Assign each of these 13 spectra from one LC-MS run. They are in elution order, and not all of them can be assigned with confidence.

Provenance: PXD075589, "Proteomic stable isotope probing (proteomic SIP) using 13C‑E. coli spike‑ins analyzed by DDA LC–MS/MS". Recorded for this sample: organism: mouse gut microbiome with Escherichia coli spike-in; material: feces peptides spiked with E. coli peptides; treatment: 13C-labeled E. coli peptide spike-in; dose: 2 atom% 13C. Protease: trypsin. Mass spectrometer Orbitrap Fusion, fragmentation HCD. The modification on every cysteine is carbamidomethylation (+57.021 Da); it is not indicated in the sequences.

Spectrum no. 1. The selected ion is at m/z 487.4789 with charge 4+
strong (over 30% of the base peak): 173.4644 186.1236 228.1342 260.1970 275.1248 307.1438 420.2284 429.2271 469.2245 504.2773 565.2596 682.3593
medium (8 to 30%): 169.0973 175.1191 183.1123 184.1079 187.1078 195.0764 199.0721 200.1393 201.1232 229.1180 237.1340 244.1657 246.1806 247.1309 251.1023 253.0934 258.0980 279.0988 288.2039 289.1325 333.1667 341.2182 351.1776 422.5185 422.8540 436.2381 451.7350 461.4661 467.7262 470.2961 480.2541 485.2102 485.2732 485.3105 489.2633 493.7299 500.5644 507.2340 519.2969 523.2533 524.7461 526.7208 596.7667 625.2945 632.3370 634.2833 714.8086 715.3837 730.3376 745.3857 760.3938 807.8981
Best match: NVHHHHNHHDYVICK (prob. 98%)
Explained intensity: 29%
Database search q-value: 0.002
Interpreted peaks: 186.12 -> a2; 289.13 -> y2-H2O; 307.14 -> y2; 333.17 -> b3-H2O; 351.18 -> b3; 420.23 -> y3; 422.52 -> b10+++; 422.85 -> b10+++ isotope; 467.73 -> y7++; 507.23 -> b8++; 519.30 -> y4; 625.29 -> b5; 682.36 -> y5; 714.81 -> b11++; 730.34 -> y11++

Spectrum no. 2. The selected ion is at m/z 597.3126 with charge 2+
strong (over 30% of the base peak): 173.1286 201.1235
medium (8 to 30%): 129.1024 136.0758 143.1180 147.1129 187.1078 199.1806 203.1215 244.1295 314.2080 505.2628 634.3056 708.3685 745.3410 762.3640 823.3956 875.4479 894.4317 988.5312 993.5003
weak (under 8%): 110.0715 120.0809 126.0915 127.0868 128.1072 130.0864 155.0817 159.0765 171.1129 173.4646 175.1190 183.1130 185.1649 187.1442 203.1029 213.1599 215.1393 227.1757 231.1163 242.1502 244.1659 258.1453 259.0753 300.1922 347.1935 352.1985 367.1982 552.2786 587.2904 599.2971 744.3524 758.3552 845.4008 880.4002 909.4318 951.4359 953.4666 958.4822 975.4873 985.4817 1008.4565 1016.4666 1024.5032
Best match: TVVADGVGQGYK (prob. 95%)
Explained intensity: 50%
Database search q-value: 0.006
Interpreted peaks: 129.10 -> y1-H2O; 130.09 -> y1-NH3; 136.08 -> imm(Y); 143.12 -> int(VA-CO); 147.11 -> y1; 171.11 -> int(VA); 173.13 -> a2; 183.11 -> b2-H2O; 201.12 -> b2; 300.19 -> b3; 367.20 -> y3; 552.28 -> y5; 708.37 -> y7; 823.40 -> y8; 894.43 -> y9; 975.49 -> y10-H2O; 993.50 -> y10

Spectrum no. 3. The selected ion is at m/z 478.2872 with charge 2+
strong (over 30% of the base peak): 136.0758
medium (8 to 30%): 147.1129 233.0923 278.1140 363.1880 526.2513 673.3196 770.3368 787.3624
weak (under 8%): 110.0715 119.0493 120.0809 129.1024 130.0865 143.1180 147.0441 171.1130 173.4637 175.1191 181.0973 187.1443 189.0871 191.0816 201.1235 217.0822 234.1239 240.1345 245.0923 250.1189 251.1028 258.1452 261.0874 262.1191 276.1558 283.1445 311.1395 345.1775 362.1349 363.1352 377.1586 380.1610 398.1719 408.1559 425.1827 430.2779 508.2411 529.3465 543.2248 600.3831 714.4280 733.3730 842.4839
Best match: LGANAVVGVR (prob. 90%)
Explained intensity: 3%
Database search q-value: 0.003
Interpreted peaks: 143.12 -> a2; 171.11 -> b2; 175.12 -> y1; 430.28 -> y4; 529.35 -> y5; 600.38 -> y6; 714.43 -> y7; 842.48 -> y9

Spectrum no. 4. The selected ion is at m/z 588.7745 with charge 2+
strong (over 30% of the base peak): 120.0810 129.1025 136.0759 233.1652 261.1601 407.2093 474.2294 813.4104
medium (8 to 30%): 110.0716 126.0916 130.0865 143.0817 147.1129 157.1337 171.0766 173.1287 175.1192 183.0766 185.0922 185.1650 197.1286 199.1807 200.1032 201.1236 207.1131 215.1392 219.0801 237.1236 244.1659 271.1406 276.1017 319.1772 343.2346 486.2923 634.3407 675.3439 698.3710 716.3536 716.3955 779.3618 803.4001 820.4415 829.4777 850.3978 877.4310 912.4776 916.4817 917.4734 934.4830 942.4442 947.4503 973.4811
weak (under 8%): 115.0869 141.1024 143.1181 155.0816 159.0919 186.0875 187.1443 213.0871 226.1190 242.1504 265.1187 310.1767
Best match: FSDEPDPIEK (prob. 65%) / none of these (prob. 35%)
Interpreted peaks: 120.08 -> imm(F); 129.10 -> y1-H2O; 130.09 -> y1-NH3; 147.11 -> y1; 207.11 -> a2; 486.29 -> y4; 698.37 -> y6; 942.44 -> y8

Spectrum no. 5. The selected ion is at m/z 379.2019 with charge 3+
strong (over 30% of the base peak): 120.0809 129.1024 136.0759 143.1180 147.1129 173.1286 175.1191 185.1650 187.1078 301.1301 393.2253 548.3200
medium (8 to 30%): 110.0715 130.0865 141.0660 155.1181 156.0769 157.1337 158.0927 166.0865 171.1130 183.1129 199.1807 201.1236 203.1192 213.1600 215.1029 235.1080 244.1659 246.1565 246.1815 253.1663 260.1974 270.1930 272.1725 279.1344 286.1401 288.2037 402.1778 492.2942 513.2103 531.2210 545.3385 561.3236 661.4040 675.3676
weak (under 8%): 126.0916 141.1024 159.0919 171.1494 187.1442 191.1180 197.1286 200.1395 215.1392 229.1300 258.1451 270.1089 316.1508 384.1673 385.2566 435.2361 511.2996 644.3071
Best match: YHTEIVFAR (prob. 98%)
Explained intensity: 33%
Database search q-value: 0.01
Interpreted peaks: 110.07 -> imm(H); 120.08 -> imm(F); 136.08 -> imm(Y); 158.09 -> y1-NH3; 175.12 -> y1; 229.13 -> y2-NH3; 246.16 -> y2; 301.13 -> b2; 384.17 -> b3-H2O; 393.23 -> y3; 402.18 -> b3; 492.29 -> y4; 513.21 -> b4-H2O; 531.22 -> b4; 644.31 -> b5

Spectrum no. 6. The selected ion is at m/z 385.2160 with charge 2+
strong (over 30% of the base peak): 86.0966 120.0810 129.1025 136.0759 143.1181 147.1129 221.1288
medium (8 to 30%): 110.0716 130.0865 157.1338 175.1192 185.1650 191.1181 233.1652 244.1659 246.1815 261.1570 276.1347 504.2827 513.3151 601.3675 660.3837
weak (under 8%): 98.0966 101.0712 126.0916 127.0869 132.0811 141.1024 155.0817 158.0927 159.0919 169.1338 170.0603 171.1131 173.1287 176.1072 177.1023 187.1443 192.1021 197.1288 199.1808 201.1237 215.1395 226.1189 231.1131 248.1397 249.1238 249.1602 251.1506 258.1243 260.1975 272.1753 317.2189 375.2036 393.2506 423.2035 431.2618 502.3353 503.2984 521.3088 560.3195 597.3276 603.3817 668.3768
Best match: none found

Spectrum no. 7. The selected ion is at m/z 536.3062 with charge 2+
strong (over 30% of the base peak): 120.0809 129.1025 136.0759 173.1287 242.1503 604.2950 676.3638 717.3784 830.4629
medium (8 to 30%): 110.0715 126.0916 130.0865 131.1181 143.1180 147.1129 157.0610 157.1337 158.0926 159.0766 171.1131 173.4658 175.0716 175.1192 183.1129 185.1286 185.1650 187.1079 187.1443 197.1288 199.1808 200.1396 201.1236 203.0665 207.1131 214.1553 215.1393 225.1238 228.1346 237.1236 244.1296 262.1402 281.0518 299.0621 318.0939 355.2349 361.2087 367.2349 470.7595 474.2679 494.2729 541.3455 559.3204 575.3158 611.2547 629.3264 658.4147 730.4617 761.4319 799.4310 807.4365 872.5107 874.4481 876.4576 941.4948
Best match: IQIIGADVDK (prob. 95%)
Explained intensity: 38%
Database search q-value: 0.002
Interpreted peaks: 129.10 -> y1-H2O; 130.09 -> y1-NH3; 147.11 -> y1; 214.16 -> a2; 225.12 -> b2-NH3; 242.15 -> b2; 244.13 -> y2-H2O; 262.14 -> y2; 355.23 -> b3; 361.21 -> y3; 470.76 -> y9-H2O++; 604.30 -> y6; 717.38 -> y7; 830.46 -> y8; 941.49 -> y9-NH3

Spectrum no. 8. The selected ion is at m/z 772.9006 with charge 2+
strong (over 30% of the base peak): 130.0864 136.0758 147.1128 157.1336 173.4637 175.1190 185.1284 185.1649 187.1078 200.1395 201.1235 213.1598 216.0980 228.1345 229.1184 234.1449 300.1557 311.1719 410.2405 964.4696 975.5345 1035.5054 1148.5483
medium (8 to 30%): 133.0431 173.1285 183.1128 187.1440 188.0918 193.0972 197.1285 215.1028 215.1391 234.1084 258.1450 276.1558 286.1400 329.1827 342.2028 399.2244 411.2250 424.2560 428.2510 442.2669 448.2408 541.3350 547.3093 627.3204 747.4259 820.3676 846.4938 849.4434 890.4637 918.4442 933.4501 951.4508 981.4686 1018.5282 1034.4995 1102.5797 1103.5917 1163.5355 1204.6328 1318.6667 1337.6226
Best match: no peptide assigned

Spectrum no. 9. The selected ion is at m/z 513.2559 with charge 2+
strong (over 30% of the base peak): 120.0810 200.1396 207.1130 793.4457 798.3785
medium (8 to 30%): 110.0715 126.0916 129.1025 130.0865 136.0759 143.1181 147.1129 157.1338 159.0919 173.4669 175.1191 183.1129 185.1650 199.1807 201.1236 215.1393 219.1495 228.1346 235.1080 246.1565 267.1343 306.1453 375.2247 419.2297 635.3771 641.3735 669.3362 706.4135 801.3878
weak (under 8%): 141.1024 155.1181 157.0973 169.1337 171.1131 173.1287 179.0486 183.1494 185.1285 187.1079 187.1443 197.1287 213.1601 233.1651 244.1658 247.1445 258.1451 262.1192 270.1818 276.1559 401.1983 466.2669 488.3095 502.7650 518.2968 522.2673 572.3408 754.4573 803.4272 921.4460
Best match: NIEFFEAR (prob. 80%) / none of these (prob. 20%)
Interpreted peaks: 120.08 -> imm(F); 175.12 -> y1; 200.14 -> a2; 228.13 -> b2; 246.16 -> y2; 522.27 -> y4; 669.34 -> y5; 798.38 -> y6

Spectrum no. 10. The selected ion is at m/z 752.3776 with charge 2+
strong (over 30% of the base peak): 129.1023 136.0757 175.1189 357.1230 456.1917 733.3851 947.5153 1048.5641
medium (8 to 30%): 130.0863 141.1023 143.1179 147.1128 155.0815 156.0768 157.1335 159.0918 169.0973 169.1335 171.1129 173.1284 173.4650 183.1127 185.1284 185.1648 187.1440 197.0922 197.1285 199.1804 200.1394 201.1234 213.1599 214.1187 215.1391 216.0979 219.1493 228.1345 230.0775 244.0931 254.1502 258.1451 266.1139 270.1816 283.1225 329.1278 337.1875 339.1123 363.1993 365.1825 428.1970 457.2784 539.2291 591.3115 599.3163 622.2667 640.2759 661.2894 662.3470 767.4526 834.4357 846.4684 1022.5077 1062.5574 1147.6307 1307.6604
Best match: unknown

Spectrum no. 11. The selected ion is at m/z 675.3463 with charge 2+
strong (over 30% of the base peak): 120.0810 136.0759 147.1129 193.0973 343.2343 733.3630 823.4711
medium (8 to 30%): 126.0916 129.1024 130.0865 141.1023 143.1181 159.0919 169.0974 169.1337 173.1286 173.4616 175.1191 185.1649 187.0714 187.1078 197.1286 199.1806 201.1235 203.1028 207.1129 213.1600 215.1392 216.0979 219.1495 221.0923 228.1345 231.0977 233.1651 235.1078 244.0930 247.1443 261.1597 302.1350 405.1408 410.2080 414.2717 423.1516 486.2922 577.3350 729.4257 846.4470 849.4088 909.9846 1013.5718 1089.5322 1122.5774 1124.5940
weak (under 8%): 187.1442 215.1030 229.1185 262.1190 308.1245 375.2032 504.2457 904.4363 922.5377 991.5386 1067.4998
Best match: LFNEIGPAFADR (prob. 75%) / none of these (prob. 25%)
Interpreted peaks: 120.08 -> imm(F); 175.12 -> y1; 233.17 -> a2; 261.16 -> b2; 375.20 -> b3; 504.25 -> b4; 733.36 -> y7; 846.45 -> y8; 1089.53 -> y10

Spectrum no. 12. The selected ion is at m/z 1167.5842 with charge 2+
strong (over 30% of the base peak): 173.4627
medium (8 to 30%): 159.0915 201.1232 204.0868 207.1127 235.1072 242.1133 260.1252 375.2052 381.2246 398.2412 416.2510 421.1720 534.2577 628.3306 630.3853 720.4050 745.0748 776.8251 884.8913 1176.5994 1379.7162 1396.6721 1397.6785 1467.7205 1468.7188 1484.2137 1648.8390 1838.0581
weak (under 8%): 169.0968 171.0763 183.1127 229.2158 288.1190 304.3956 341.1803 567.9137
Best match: unknown

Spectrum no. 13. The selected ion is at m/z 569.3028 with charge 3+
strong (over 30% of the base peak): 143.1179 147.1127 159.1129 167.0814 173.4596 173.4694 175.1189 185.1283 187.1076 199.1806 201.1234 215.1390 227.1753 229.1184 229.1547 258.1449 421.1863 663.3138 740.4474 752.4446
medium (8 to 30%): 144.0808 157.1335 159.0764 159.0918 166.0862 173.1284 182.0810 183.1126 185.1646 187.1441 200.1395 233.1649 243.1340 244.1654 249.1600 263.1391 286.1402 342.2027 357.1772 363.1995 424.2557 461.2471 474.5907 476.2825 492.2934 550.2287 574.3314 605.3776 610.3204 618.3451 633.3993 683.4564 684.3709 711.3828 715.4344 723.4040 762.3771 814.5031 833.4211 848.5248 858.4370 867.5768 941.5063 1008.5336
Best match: unknown